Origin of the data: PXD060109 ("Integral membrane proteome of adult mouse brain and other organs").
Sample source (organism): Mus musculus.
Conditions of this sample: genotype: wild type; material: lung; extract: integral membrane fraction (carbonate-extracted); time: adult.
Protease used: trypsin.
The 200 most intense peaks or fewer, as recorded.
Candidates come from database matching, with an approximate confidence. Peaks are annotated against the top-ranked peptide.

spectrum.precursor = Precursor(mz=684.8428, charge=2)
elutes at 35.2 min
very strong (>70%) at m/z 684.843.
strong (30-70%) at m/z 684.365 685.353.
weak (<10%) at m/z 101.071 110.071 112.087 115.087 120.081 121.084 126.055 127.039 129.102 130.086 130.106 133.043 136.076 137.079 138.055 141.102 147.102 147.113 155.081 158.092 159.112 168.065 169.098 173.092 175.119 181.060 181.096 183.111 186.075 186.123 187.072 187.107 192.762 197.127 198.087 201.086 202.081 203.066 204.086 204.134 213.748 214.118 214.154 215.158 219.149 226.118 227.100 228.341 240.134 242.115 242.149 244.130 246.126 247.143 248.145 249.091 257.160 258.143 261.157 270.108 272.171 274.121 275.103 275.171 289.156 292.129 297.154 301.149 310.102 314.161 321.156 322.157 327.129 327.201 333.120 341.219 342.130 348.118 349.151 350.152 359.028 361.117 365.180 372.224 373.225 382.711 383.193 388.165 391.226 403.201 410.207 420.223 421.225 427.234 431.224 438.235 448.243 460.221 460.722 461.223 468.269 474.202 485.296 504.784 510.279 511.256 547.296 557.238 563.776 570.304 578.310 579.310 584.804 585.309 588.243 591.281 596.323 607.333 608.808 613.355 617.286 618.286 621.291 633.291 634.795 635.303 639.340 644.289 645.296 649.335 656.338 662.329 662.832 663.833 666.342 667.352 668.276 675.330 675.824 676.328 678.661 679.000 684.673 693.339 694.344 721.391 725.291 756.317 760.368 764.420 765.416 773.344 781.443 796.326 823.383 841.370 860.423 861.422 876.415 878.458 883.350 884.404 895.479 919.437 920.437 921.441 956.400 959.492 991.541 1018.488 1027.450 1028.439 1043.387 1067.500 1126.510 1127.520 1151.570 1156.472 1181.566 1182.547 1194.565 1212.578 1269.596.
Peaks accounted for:
175.119,y(1)
485.296,y(4)
613.355,y(5)
781.443,y(7)
391.226,y(7)^2+
895.479,y(8)
448.243,y(8)^2+
504.784,y(9)^2+
584.804,y(10)^2+
649.335,y(11)^2+
201.086,b(2)
361.117,b(3)
474.202,b(4)
588.243,b(5)
884.404,b(8)
1194.565,b(11)
158.092,y(1)-NH3
468.269,y(4)-NH3
596.323,y(5)-NH3
667.352,y(6)-NH3
764.420,y(7)-NH3
382.711,y(7)-NH3^2+
878.458,y(8)-NH3
991.541,y(9)-NH3
1151.570,y(10)-NH3
668.276,b(6)-NH3
173.092,a(2)
333.120,a(3)
676.328,p-NH3^2+
684.843,p^2+
297.154,PAQ internal
388.165,C[Carbamidomethyl]LN internal
607.333,PAQPGR internal
101.071,imm(Q)
112.087,imm(R-NH3)
133.043,imm(C(cam))
585.309,y(10)^2+ isotope
Sequences that fit: {"AEC[Carbamidomethyl]LNPAQPGRR": "98%"}
Molecular formula: C55H93N21O18S | Monoisotopic mass: 1367.6728 Da | Mass error: -1.3 ppm | Backbone bonds with an ion: 8 of 11 | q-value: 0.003 | Protein: Nidogen-1 (Nid1, P10493) | Protein's organism: Mus musculus | Measured neutral mass: 1367.671 Da | Stretches of unproven order: P6-A7, P9-R11
Apparently also in the isolation window: VSGGFPEDSSKEK (2+), giving y(1) 147.113, b(2) 187.107, b(3) 244.130, b(4) 301.149, y(5) 578.310, y(6) 693.339, y(8) 919.437